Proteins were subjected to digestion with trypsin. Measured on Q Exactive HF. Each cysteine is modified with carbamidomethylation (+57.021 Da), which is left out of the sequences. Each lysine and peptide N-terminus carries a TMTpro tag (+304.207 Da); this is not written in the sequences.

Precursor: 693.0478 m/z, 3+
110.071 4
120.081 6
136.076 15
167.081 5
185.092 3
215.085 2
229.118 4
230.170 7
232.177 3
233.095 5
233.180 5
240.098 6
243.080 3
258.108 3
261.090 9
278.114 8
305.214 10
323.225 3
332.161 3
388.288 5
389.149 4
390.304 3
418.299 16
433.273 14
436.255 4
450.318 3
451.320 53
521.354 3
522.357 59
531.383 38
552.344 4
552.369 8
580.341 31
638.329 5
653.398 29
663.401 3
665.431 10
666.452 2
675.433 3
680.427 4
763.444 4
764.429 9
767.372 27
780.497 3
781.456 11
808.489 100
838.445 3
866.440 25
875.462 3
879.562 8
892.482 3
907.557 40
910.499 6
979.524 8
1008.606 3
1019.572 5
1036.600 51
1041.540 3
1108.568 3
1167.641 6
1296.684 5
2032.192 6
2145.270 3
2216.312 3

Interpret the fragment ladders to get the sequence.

A neutral mass of 2076.122 Da follows from the precursor at m/z 693.0478 with charge 3+.

y series read C-terminus first; origin at water plus a proton (19.018):
y1 451.320: +432.302 = K(+304.21)
y2 522.357: +71.037 = A
y3 653.398: +131.041 = M
y4 781.456: +128.058 = Q
y5 910.499: +129.043 = E
y6 1041.540: +131.041 = M
From the last y ion to the whole peptide (MH+): 1035.59 = a gap (residues unknown)

b ladder (N-terminus first), start = proton (1.007):
b1 418.299: +417.292 = L/I with the terminal +304.21
b2 531.383: +113.084 = L/I
b4 808.489: +277.106 = possibly N + Y (order not shown)
b5 907.557: +99.068 = V
b6 1036.600: +129.043 = E
b7 1167.641: +131.041 = M
b8 1296.684: +129.043 = E

What the steps support is LL[gap 277.106]VEMEQMAK; they leave the rest open. L is written for L/I.

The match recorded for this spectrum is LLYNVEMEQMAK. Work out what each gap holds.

YN accounts for the 277.106 gap (calc. 277.106).
Its calculated mass is 2076.124 Da, and the precursor gives 2076.122.

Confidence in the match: firm
Ion assignments:
ion	m/z
Imm-Y	136.076
internal VE	229.118
internal EM-CO	233.095
internal EQ-H2O	240.098
internal EM-H2O	243.080
internal EQ	258.108
internal EM	261.090
internal YN	278.114
cleaved tag	305.214
internal MEQ	389.149
a1+	390.304
b1+	418.299
y1+	451.320
y2+	522.357
b2+	531.383
y3+	653.398
a3+	666.452
y4-H2O+	763.444
y4-NH3+	764.429
a4+	780.497
y4+	781.456
b4+	808.489
a5+	879.562
y5-H2O+	892.482
b5+	907.557
y5+	910.499
a6+	1008.606
b6-NH3+	1019.572
b6+	1036.600
y6+	1041.540
b7+	1167.641
b8+	1296.684